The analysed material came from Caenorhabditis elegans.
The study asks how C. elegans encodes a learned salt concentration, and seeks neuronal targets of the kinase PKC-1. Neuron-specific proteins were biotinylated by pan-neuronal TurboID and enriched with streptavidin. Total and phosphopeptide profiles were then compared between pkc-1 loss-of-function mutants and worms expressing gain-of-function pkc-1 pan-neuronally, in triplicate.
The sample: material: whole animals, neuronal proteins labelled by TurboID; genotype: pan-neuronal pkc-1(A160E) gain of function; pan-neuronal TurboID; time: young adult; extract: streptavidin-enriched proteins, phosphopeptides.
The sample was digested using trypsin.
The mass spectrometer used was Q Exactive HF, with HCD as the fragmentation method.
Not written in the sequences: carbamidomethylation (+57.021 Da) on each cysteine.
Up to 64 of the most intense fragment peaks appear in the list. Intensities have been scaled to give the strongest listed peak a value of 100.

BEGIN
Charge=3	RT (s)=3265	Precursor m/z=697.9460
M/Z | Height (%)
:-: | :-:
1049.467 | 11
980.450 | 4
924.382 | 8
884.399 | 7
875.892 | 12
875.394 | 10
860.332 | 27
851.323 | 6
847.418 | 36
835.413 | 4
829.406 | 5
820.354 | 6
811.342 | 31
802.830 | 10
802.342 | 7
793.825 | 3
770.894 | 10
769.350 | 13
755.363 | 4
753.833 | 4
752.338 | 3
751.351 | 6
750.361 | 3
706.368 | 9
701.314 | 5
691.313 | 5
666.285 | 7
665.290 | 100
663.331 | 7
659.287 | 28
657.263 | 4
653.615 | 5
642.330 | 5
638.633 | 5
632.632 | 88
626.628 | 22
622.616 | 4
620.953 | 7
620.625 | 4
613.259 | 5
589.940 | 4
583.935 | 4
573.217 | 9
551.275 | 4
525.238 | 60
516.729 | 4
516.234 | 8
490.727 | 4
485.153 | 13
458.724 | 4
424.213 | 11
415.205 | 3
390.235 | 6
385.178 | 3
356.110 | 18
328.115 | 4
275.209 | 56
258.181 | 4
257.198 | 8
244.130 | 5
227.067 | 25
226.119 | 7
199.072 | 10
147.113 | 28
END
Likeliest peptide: [Acetyl]-S[Phospho]DEEKRPNS[Phospho]PSGSEDKK
Assignment confidence: 99%
Other candidates: none found
Calculated mass: 2090.8195 Da
Precursor mass error: -1.6 ppm
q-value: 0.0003
From protein: T-complex protein 11-like protein 1 (CELE_M05D6.2, G5ECL1)
Protein's organism: Caenorhabditis elegans
Observed mass: 2090.816 Da
Residues whose order the peaks leave open: S1-D2, P7-S9, G12-E14
Peak identities:
y1	147.113
y2	275.209
y3	390.235
y6	663.331
y7	750.361
y8	847.418
y8^2	424.213
y11^2	613.259
y12^2	691.313
y13^2	755.363
y15^2	884.399
y15^3	589.940
y2-H2O	257.198
y2-NH3	258.181
y8-H2O	829.406
y8-H2O^2	415.205
y9-H3PO4^2	458.724
y12-H3PO4^2	642.330
y13-H3PO4^2	706.368
y14-H3PO4^2	770.894
y15-H3PO4^2	835.413
y15-H2O^2	875.394
y15-NH3^2	875.892
b2-H3PO4	227.067
b4-H3PO4	485.153
b6-H3PO4	769.350
b6-H3PO4^2	385.178
b8-H3PO4	980.450
b8-H3PO4^2	490.727
b15-H3PO4^2	860.332
b16-H3PO4^2	924.382
precursor-H3PO4^3	665.290
int(DK)	244.130
int(PSGSED)	573.217